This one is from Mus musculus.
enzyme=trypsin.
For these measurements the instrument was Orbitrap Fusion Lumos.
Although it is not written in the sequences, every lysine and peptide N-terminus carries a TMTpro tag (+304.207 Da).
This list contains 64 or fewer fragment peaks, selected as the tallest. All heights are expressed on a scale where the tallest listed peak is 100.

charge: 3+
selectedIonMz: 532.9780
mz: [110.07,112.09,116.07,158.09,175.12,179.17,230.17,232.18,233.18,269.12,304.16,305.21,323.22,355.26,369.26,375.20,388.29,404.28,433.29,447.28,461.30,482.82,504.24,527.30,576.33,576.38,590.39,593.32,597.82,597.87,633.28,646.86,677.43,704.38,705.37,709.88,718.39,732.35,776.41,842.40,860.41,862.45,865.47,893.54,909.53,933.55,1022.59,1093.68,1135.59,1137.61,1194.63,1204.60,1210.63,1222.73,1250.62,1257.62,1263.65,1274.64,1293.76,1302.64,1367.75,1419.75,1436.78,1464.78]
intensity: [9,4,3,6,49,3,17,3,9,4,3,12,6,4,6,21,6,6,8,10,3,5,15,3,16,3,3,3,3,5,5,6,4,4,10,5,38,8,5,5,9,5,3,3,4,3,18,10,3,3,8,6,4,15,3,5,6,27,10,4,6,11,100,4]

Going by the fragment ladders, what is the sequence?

Given a precursor m/z of 532.9780 and a charge of 3+, the neutral mass equals 1595.912 Da.

y ions in order from the C-terminus, measured from water plus a proton (19.018):
y1 175.12: +156.10 = R
y2 304.16: +129.04 = E
y3 375.20: +71.04 = A
y4 504.24: +129.04 = E
y5 633.28: +129.04 = E
y6 732.35: +99.07 = V
y7 860.41: +128.06 = Q
MH+ exceeds the last y ion by 736.51, corresponding to K(+304.21) with the terminal +304.21

b series, N-terminal end first, starting from the mass of a proton (1.007):
b? 1093.68: +1092.67 = a stretch of undetermined residues
b? 1222.73: +129.05 = E
b? 1293.76: +71.03 = A
(MH+ - H2O) less the final b ion: 285.15 = a gap (could be E + R, or V + W, in either order)

matched_peptide = KQVEEAER; calculated_mass = 1595.913 Da.

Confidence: 99%
Fragment ions: {"112.09": "immonium R-NH3", "158.09": "y1-NH3", "175.12": "y1", "304.16": "y2", "305.21": "intact tag", "369.26": "b1++", "375.20": "y3", "433.29": "b2++", "482.82": "b3++", "504.24": "y4", "527.30": "precursor-NH3+++", "633.28": "y5", "732.35": "y6", "842.40": "y7-H2O", "860.41": "y7", "1093.68": "b4", "1222.73": "b5", "1293.76": "b6"}